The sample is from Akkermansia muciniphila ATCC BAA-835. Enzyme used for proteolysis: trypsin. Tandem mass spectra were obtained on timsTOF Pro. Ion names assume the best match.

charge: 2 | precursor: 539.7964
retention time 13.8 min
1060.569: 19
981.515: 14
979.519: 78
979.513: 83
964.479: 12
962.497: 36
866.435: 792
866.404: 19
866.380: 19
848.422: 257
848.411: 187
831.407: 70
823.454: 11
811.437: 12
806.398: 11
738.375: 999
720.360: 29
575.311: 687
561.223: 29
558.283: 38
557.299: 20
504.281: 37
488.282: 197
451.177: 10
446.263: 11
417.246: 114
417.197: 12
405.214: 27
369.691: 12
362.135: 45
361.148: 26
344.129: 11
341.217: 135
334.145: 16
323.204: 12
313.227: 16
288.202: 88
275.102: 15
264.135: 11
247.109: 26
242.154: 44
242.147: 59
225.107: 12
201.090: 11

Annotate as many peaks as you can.
y_2 +LR 288.202
y_3 +E 417.246
y_4 +A 488.282
y_5 +S 575.311
y_6 +Y 738.375
y_6++ 369.691
y_7 +Q 866.435
y_8 +L 979.519
b_3 +VLQ 341.217
b_4 +Y 504.281
y_5-H2O 557.299
y_5-NH3 558.283
y_6-H2O 720.360
y_7-H2O 848.422
y_8-NH3 962.497
b_3-H2O 323.204
int. LQ 242.147
int. LQY 405.214

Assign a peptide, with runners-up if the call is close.
VLQYSAELR
How sure: confident

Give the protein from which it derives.
Membrane protein insertase YidC (yidC, B2URJ4), residues 480 to 488.